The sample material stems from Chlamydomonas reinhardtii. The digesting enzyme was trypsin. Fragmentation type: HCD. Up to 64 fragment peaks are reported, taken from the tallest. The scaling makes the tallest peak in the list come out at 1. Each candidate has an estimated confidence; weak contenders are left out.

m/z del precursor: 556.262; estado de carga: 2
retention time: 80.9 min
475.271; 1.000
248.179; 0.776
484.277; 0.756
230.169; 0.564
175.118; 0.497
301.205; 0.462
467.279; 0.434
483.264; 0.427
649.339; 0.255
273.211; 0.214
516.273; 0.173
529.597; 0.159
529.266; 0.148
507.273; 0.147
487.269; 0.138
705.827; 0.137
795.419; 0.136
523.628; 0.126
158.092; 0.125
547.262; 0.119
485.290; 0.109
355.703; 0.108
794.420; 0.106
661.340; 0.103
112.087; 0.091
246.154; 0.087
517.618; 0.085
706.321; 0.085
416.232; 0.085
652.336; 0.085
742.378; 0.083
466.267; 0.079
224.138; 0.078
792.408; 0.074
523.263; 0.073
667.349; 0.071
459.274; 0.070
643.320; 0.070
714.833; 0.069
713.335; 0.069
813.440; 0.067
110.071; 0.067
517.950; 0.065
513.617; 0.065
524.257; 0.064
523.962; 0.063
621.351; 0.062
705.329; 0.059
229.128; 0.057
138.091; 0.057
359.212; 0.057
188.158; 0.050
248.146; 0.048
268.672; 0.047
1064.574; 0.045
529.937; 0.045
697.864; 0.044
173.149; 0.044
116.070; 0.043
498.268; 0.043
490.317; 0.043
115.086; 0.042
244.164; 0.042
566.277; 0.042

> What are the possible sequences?
(+229.16)-APS(+79.97)PGM(+15.99)AR [almost certain, 99%]

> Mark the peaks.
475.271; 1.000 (n/a)
248.179; 0.776 (n/a)
484.277; 0.756 (n/a)
230.169; 0.564 (whole tag)
175.118; 0.497 (y1)
301.205; 0.462 (b1)
467.279; 0.434 (b3-H3PO4)
483.264; 0.427 (y5-CH4SO)
649.339; 0.255 (n/a)
273.211; 0.214 (a1)
516.273; 0.173 (n/a)
529.597; 0.159 (n/a)
529.266; 0.148 (n/a)
507.273; 0.147 (precursor-H3PO4²⁺)
487.269; 0.138 (n/a)
705.827; 0.137 (n/a)
795.419; 0.136 (n/a)
523.628; 0.126 (n/a)
158.092; 0.125 (y1-NH3)
547.262; 0.119 (y5)
485.290; 0.109 (n/a)
355.703; 0.108 (n/a)
794.420; 0.106 (n/a)
661.340; 0.103 (n/a)
112.087; 0.091 (R-NH3 immonium)
246.154; 0.087 (y2)
517.618; 0.085 (n/a)
706.321; 0.085 (n/a)
416.232; 0.085 (n/a)
652.336; 0.085 (n/a)
742.378; 0.083 (n/a)
466.267; 0.079 (n/a)
224.138; 0.078 (n/a)
792.408; 0.074 (n/a)
523.263; 0.073 (n/a)
667.349; 0.071 (n/a)
459.274; 0.070 (n/a)
643.320; 0.070 (n/a)
714.833; 0.069 (n/a)
713.335; 0.069 (y7-H3PO4)
813.440; 0.067 (n/a)
110.071; 0.067 (n/a)
517.950; 0.065 (n/a)
513.617; 0.065 (n/a)
524.257; 0.064 (n/a)
523.962; 0.063 (n/a)
621.351; 0.062 (b5-H3PO4)
705.329; 0.059 (n/a)
229.128; 0.057 (y2-NH3)
138.091; 0.057 (n/a)
359.212; 0.057 (n/a)
188.158; 0.050 (n/a)
248.146; 0.048 (n/a)
268.672; 0.047 (n/a)
1064.574; 0.045 (n/a)
529.937; 0.045 (n/a)
697.864; 0.044 (n/a)
173.149; 0.044 (n/a)
116.070; 0.043 (n/a)
498.268; 0.043 (n/a)
490.317; 0.043 (n/a)
115.086; 0.042 (n/a)
244.164; 0.042 (n/a)
566.277; 0.042 (n/a)